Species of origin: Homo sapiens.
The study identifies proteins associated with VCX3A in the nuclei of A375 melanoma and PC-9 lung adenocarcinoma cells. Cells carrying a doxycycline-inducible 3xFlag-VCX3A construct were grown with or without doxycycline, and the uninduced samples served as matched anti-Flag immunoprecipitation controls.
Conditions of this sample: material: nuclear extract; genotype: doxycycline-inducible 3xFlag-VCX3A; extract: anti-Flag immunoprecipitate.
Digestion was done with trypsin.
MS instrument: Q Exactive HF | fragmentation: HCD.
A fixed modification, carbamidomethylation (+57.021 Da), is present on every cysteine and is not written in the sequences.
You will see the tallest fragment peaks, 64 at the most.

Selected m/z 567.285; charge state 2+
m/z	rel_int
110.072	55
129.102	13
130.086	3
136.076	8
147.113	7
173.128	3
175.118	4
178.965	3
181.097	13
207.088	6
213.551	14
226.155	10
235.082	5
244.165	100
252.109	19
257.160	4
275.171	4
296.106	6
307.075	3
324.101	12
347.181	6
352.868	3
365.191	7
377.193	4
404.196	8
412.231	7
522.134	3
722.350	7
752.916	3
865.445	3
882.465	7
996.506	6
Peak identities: 147.113 (y1) | 275.171 (y2) | 412.231 (y3) | 882.465 (y7) | 996.506 (y8) | 252.109 (b2) | 365.191 (b3) | 722.350 (b6) | 129.102 (y1-H2O) | 130.086 (y1-NH3) | 257.160 (y2-H2O) | 865.445 (y7-NH3) | 235.082 (b2-NH3) | 347.181 (b3-H2O) | 110.072 (Imm-H)
Rank 1: HNLIEDHQK - highly likely, 90%
Modified residues: none | Calculated mass: 1132.5625 Da | Bond coverage: 6 of 8 | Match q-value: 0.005 | Organism: Homo sapiens | Precursor neutral mass: 1132.555 Da